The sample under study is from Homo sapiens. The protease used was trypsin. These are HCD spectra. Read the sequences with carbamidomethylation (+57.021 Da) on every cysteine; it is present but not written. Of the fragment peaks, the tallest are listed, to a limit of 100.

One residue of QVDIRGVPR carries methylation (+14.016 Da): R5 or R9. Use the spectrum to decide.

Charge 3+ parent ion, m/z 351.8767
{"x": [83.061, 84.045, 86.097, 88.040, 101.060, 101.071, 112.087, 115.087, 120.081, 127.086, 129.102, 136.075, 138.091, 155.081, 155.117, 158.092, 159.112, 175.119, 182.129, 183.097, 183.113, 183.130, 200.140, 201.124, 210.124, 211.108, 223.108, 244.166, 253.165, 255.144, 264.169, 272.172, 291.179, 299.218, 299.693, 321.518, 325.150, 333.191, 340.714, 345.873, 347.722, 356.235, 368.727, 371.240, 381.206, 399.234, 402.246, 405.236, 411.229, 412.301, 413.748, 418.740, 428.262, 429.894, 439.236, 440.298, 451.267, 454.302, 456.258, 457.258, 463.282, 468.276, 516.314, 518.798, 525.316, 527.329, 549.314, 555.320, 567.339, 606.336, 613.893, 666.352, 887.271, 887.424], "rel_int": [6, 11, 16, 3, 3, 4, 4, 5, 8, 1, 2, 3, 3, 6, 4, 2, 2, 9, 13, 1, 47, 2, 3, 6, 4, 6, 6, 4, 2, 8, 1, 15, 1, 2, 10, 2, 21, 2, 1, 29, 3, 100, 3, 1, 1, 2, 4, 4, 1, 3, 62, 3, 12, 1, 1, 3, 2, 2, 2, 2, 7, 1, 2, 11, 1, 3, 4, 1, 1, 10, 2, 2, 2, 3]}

The fragment evidence, y1 at 175.119, y2 at 272.172 and y4 at 428.262, agrees with R5 but not with R9. The answer is R5, corresponding to QVDIR[+14.0157]GVPR.

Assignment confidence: near certain, 99%
Annotation:
175.119 y1
272.172 y2
371.240 y3
428.262 y4
299.693 y5²⁺
356.235 y6²⁺
413.748 y7²⁺
463.282 y8²⁺
158.092 y1-NH3
255.144 y2-NH3
291.179 y5-NH3²⁺
347.722 y6-NH3²⁺
405.236 y7-NH3²⁺
210.124 b2-H2O
211.108 b2-NH3
325.150 b3-H2O
666.352 b6-NH3
333.191 b6-H2O²⁺
101.071 a1
200.140 a2
345.873 p-H2O³⁺
399.234 int DIR[+14.0157]
440.298 int IR[+14.0157]GV
456.258 int DIR[+14.0157]G
84.045 Imm-Q-NH3
86.097 Imm-L/I
88.040 Imm-D
112.087 Imm-R-NH3